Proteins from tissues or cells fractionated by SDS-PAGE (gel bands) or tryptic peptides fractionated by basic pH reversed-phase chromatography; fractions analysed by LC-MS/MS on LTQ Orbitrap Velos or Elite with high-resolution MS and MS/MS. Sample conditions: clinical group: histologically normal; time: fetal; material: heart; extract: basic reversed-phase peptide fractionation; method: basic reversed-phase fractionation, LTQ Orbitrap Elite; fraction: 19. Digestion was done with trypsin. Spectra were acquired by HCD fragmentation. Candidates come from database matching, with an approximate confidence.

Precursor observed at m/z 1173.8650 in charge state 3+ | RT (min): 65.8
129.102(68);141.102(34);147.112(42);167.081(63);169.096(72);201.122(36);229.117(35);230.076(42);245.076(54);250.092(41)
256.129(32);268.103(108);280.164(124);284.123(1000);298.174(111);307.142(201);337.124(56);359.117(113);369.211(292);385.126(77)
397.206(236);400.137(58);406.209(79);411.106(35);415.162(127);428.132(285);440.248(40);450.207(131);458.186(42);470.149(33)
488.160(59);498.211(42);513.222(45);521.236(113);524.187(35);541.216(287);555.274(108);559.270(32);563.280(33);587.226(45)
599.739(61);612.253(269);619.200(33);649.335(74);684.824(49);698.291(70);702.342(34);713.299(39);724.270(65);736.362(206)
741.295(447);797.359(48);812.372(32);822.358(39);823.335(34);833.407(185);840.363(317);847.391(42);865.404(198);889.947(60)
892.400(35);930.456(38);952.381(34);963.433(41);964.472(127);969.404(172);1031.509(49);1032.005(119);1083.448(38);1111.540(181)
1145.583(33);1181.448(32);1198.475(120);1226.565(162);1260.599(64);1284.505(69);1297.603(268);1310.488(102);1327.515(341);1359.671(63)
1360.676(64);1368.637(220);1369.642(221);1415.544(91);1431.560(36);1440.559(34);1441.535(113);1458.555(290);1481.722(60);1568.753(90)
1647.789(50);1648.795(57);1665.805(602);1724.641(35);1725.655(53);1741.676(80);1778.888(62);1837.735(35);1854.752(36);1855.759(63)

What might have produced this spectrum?
(+43.01)-SHC(+57.02)IAEVENDEMPADLPSLAADFVESKDVC(+57.02)K
Match probability: 0.99

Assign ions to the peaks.
y1-H2O at 129.102, internal-PA-CO at 141.102, y1 at 147.112, internal-PA at 169.096, internal-SL at 201.122, internal-EV at 229.117, internal-ND at 230.076, internal-DE at 245.076, b2-H2O at 250.092, b2 at 268.103, internal-LPS-H2O at 280.164, internal-PAD at 284.123, internal-LPS at 298.174, y2 at 307.142, internal-END at 359.117, internal-PSLA at 369.211, internal-PADL at 397.206, a3 at 400.137, y3 at 406.209, internal-MPAD at 415.162, b3 at 428.132, internal-PSLAA at 440.248, internal-VEND at 458.186, internal-ENDE at 488.160, a4 at 513.222, y4 at 521.236, b4 at 541.216, internal-PSLAAD at 555.274, b10++ at 599.739, b5 at 612.253, y5 at 649.335, y12++ at 684.824, a6 at 713.299, y6 at 736.362, b6 at 741.295, a7 at 812.372, b7-H2O at 822.358, y15++ at 833.407, b7 at 840.363, y7-H2O at 847.391, y7 at 865.404, y16++ at 889.947, y8 at 964.472, b8 at 969.404, y19++ at 1031.509, y19++ M+1 at 1032.005, b9 at 1083.448, y9 at 1111.540, b10-NH3 at 1181.448, b10 at 1198.475, y10 at 1226.565, y11 at 1297.603, b11-NH3 at 1310.488, b11 at 1327.515, y12 at 1368.637, y12 M+1 at 1369.642, b12-NH3 at 1441.535, b12 at 1458.555, y13 at 1481.722, y14 at 1568.753, y15-H2O at 1647.789, y15-H2O M+1 at 1648.795, y15 at 1665.805, b15-NH3 at 1724.641, b15-NH3 M+1 at 1725.655, b15 at 1741.676, y16 at 1778.888, b16-NH3 at 1837.735, b16 at 1854.752, b16 M+1 at 1855.759